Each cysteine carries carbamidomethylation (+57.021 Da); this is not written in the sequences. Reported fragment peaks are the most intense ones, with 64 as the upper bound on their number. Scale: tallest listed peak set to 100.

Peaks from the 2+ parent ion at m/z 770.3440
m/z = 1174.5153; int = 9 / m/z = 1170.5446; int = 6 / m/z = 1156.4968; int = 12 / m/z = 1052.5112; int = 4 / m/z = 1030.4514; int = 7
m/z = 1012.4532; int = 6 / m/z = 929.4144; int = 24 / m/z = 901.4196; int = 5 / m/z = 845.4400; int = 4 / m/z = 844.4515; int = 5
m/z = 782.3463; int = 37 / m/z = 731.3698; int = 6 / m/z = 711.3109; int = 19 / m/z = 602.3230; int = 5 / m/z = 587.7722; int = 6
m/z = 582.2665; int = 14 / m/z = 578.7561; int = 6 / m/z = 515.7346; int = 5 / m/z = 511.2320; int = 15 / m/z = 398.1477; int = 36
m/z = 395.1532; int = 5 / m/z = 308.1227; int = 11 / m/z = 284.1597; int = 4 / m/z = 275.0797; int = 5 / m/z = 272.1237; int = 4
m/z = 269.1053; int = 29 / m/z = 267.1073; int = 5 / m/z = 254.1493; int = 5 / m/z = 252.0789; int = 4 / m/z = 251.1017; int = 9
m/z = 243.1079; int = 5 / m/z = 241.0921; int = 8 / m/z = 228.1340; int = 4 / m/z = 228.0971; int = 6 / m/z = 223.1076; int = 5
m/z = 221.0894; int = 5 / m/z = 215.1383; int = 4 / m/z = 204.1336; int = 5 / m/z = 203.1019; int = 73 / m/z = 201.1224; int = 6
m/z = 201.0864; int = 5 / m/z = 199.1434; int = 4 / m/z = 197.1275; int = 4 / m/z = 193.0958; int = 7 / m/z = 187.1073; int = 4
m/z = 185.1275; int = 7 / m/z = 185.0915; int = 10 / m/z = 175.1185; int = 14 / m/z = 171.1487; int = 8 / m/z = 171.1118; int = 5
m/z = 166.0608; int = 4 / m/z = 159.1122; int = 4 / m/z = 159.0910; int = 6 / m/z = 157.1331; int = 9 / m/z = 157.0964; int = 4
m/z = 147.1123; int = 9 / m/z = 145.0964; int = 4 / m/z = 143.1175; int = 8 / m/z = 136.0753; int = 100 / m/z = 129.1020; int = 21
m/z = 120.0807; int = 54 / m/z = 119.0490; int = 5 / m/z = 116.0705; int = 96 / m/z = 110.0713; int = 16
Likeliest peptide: MHEIAEAFTSGYSP
Posterior probability: 99%
Precursor error: +1.5 ppm
Share of listed intensity explained: 76%
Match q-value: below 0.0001
Measured neutral mass: 1538.673 Da
Residues the ladder does not order: M1-H2, S10-G11
Annotation: 110.0713: immonium H, 116.0705: y_1, 120.0807: immonium F, 136.0753: immonium Y, 157.1331: internal IA-CO, 185.0915: y_2-H2O, 185.1275: internal IA, 193.0958: internal GY-CO, 201.0864: internal AE, 203.1019: y_2, 221.0894: internal GY, 223.1076: internal YS-CO, 251.1017: internal YS, 267.1073: internal HE, 269.1053: b_2, 272.1237: internal AEA, 308.1227: internal SGY, 395.1532: internal SGYS, 398.1477: b_3, 511.2320: b_4, 515.7346: b_9++, 578.7561: b_11-H2O++, 582.2665: b_5, 711.3109: b_6, 782.3463: b_7, 901.4196: a_8, 929.4144: b_8, 1012.4532: b_9-H2O, 1156.4968: b_11-H2O, 1174.5153: b_11

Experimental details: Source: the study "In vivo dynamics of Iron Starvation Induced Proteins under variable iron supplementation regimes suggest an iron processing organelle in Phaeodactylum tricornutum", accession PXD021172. Origin (species): Phaeodactylum tricornutum. Sample conditions: material: cells. For digestion, trypsin was used. The experiment used Q Exactive Plus as its mass spectrometer.